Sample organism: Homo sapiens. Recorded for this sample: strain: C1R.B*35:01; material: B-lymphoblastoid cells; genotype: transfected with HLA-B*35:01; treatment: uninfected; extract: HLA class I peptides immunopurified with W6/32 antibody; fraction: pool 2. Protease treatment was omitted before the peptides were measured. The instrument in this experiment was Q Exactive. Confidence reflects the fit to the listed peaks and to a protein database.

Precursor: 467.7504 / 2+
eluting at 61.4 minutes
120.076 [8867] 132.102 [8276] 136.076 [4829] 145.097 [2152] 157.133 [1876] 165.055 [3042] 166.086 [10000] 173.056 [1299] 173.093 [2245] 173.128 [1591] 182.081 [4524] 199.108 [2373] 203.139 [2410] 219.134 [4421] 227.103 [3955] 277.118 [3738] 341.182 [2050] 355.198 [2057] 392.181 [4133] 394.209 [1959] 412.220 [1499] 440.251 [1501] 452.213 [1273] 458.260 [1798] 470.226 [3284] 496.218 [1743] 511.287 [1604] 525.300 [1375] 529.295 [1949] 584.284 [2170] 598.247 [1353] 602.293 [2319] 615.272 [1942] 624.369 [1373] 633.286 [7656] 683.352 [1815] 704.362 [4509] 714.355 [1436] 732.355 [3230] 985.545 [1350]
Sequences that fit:
1. PTVGDVALY [45%]
2. YPTVGDVAL [35%]
3. PEKGLDIY [10%]
4. another sequence or form [10%]
Observed mass: 933.486 Da
Ion assignments for the first candidate:
mz,ion
136.076,Imm-Y
182.081,y1
470.226,b5
199.108,b2
355.198,b4
452.213,b5-H2O